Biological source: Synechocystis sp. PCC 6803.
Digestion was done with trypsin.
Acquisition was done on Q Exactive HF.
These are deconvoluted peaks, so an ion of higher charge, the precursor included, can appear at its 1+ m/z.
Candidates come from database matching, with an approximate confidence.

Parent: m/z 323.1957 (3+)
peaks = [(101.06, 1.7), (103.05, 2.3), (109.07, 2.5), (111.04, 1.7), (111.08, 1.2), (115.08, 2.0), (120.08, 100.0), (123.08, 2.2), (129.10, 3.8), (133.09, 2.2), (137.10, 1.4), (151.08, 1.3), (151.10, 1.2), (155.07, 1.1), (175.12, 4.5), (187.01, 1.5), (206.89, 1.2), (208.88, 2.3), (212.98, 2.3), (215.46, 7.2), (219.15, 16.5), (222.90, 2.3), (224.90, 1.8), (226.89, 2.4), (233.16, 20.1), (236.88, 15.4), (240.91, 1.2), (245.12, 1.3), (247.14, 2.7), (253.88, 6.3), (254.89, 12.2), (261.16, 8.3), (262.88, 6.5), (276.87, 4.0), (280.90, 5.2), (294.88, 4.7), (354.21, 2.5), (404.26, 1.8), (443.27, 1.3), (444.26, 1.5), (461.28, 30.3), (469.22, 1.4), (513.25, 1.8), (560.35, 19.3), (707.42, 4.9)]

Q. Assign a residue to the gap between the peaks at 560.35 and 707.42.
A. Between the peaks lies a gap of 147.07, matching phenylalanine (F), for which the residue mass is 147.07.

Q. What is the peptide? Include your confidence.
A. FLFVGTKR (prob. 0.99)

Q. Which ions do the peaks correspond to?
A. y1 (175.12), y3 (404.26), y4 (461.28), y5 (560.35), y6 (707.42), y6^2+ (354.21), b2 (261.16), y4-18 (443.27), y4-17 (444.26), a2 (233.16), internal FV-28 (219.15), internal FV (247.14), immonium F (120.08)

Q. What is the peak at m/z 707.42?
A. The peak at m/z 707.42 is the ion y6, which here means the last 6 residues (FVGTKR), charge 1+.

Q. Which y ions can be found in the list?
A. y1, y3, y4, y5 and y6.

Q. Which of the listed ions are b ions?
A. b2.